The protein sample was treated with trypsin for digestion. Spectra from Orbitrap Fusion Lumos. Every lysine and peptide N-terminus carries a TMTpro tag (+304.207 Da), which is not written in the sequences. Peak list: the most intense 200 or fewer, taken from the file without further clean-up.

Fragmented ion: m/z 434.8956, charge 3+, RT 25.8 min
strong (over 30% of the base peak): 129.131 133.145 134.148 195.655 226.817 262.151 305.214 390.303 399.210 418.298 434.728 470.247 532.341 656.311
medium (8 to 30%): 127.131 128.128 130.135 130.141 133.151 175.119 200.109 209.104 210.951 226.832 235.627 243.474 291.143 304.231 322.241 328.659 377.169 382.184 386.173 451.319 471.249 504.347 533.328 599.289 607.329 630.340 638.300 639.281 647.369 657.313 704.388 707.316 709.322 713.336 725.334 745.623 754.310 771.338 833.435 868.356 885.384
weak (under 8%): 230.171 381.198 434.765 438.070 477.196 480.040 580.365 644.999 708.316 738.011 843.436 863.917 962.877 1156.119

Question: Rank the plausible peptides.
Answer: INN(+0.98)GEAHSR, 0.99

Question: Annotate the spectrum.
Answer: 127.131 -> reporter | 128.128 -> reporter | 129.131 -> reporter | 130.135 -> reporter | 130.141 -> reporter | 133.145 -> reporter | 133.151 -> reporter | 134.148 -> reporter | 175.119 -> y1 | 200.109 -> y3^2 | 209.104 -> internal-AH | 235.627 -> y4^2 | 262.151 -> y2 | 291.143 -> y5-H2O^2 | 305.214 -> intact tag | 328.659 -> y6^2 | 377.169 -> y7-H2O^2 | 381.198 -> y3-H2O | 382.184 -> y3-NH3 | 386.173 -> y7^2 | 390.303 -> a1 | 399.210 -> y3 | 418.298 -> b1 | 470.247 -> y4 | 471.249 -> y4 iso1 | 504.347 -> a2 | 532.341 -> b2 | 599.289 -> y5 | 630.340 -> b3-NH3 | 638.300 -> y6-H2O | 639.281 -> y6-NH3 | 647.369 -> b3 | 656.311 -> y6 | 657.313 -> y6 iso1 | 704.388 -> b4 | 754.310 -> y7-NH3 | 771.338 -> y7 | 833.435 -> b5 | 868.356 -> y8-NH3 | 885.384 -> y8

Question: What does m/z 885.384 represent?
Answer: The ion y8 gives the peak at m/z 885.384; it corresponds to the last 8 residues (NNGEAHSR), charge 1+.

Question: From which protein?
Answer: Uncharacterized protein (Bd3599, Q6MHF0), residues 462 to 470.

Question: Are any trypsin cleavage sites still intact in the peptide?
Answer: Missed cleavages: none.